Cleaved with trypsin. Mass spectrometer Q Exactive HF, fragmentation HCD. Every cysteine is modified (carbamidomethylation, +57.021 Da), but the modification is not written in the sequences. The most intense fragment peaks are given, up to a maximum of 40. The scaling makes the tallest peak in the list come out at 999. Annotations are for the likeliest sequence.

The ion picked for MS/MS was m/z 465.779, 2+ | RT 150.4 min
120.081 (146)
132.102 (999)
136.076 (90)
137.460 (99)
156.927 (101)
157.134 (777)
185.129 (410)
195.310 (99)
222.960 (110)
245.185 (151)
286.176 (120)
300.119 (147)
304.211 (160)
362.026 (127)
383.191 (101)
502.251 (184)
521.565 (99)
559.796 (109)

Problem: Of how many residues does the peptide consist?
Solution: Peptide length = 9 residues.

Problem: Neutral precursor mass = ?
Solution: Subtract 1.00728 from the m/z and multiply the result by 2: 929.543 Da.

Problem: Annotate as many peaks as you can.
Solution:
y(1): 132.102
y(2): 245.185
b(2): 185.129
b(3): 286.176
b(5): 502.251
a(2): 157.134

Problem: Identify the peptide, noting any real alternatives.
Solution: ALTSEIALL - secure, 99%

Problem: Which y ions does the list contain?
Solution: y1 and y2.

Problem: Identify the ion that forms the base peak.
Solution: The signal at m/z 132.102 corresponds to y(1), namely the last residue (L), charge 1+.